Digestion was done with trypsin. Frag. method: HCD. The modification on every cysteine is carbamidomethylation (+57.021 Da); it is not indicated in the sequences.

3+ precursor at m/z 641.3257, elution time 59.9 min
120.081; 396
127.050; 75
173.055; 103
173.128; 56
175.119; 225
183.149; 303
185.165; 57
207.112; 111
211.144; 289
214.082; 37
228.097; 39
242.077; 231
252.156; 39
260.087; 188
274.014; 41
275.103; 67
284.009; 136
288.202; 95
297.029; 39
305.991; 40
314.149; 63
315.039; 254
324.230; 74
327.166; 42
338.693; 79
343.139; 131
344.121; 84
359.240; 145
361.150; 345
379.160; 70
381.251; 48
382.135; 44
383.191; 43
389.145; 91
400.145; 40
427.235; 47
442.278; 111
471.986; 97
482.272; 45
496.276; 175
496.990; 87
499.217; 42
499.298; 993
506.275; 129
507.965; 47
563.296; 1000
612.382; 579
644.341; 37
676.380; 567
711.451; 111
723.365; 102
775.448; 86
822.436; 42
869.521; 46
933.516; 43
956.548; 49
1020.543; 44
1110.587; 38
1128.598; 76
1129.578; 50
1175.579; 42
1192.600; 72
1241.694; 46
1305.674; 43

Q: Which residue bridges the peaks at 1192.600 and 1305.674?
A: Gap of 113.074 observed, consistent with residue mass 113.084 for leucine or isoleucine (L/I).

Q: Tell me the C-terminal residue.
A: Arginine, i.e. R.

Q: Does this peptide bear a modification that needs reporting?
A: Modified: yes (oxidation on M16).

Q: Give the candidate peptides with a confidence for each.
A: GDSFPLLGDSGTVLGM[Oxidation]ALR, near certain, 99%

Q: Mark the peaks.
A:
563.296 → y5
499.298 → y5-CH4SO
612.382 → y6-CH4SO
676.380 → y6
120.081 → imm(F)
183.149 → internal PL-CO
211.144 → internal PL
242.077 → b3-H2O
175.119 → y1
260.087 → b3
496.276 → internal PLLGD
359.240 → y3
506.275 → y4
442.278 → y4-CH4SO
711.451 → y7-CH4SO
173.055 → b2
288.202 → y2
389.145 → b4-H2O
775.448 → y7
338.693 → y6++
1128.598 → y12-CH4SO
324.230 → internal PLL
1192.600 → y12
956.548 → y10-CH4SO
381.251 → internal PLLG
869.521 → y9-CH4SO
1020.543 → y10
933.516 → y9
1305.674 → y13
1175.579 → y12-NH3
644.341 → y13-H2O++

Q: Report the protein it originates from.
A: Endonuclease V (ENDOV, Q8N8Q3), residues 180 to 198.